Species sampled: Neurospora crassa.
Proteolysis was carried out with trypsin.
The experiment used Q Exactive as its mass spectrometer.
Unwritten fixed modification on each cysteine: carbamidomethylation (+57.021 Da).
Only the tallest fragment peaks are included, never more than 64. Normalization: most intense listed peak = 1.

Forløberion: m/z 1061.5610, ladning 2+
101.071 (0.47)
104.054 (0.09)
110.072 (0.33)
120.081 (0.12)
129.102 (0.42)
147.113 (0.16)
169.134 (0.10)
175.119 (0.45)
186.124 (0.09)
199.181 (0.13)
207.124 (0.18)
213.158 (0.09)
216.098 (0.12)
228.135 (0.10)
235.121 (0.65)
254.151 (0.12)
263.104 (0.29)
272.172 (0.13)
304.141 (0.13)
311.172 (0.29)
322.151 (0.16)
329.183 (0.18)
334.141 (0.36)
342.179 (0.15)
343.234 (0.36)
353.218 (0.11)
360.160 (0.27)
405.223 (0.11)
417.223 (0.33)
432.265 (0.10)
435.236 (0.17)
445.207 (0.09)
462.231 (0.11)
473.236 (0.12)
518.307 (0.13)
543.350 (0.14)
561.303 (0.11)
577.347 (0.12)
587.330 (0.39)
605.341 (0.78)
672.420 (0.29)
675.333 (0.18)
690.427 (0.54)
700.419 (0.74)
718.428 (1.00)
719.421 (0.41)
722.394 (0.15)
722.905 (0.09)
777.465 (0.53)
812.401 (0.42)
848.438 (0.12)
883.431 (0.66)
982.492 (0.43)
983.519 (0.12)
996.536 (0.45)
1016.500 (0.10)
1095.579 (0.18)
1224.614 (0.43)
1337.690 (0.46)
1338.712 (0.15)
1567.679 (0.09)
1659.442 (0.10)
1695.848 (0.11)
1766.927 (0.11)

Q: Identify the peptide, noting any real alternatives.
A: {"ISQVGDGKIEIVAHNELSGR": "99%"}

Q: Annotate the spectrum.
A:
101.071 → Q immonium
110.072 → H immonium
175.119 → y1
311.172 → b3-H2O
329.183 → b3
432.265 → y4
561.303 → y5
675.333 → y6
812.401 → y7
883.431 → y8
982.492 → y9
1095.579 → y10
1224.614 → y11

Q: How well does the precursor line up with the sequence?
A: m/z (calc) = 1061.5662; error = -4.9 ppm.

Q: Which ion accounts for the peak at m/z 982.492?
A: For m/z 982.492, the assignment is y9: the last 9 residues (VAHNELSGR), charge 1+.

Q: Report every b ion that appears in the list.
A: b3.

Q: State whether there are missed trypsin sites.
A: 1, located after K8.